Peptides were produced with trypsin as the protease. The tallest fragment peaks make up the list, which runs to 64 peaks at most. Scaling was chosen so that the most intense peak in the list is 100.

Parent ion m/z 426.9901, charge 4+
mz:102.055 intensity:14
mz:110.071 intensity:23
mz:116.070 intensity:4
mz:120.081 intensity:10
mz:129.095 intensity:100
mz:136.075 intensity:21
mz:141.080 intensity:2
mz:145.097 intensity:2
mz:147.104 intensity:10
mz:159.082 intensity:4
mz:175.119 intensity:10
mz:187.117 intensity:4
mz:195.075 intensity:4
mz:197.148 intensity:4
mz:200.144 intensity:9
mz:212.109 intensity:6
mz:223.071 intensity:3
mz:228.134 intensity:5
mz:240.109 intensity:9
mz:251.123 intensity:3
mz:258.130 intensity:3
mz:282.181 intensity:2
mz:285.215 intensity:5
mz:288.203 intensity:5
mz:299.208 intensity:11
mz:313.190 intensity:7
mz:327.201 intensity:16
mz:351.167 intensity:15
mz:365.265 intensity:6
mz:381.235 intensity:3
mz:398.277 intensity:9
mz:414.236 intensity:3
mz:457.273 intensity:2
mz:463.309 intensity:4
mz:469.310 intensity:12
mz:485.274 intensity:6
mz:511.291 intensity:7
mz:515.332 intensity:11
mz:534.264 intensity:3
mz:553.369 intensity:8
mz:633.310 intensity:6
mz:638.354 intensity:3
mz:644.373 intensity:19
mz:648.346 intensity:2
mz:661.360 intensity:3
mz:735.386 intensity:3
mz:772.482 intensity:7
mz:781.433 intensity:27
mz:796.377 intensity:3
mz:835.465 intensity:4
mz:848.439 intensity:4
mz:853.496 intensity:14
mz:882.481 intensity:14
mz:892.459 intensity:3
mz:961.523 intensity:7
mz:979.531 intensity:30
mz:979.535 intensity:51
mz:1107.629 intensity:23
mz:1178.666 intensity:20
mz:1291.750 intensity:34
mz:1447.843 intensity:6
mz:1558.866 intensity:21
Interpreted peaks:
  175.119 y1 +R
  288.203 y2 +I
  515.332 y4 +NI
  644.373 y5 +E
  781.433 y6 +H
  882.481 y7 +T
  979.531 y8 +P
  1107.629 y9 +K
  1178.666 y10 +A
  1291.750 y11 +L
  1447.843 y13 +GV
  961.523 y8-18
  1558.866 y14-17
  102.055 a1
  327.201 KPT internal
  110.071 immonium H
Best candidate: EQGVLAKPTHENIIR (0.99)
Modified residues: none
Elemental formula: C74H125N23O23
Theoretical neutral mass: 1703.9319 Da
Error: -0.3 ppm
Share of listed intensity explained: 41%
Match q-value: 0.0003
Neutral mass: 1703.931 Da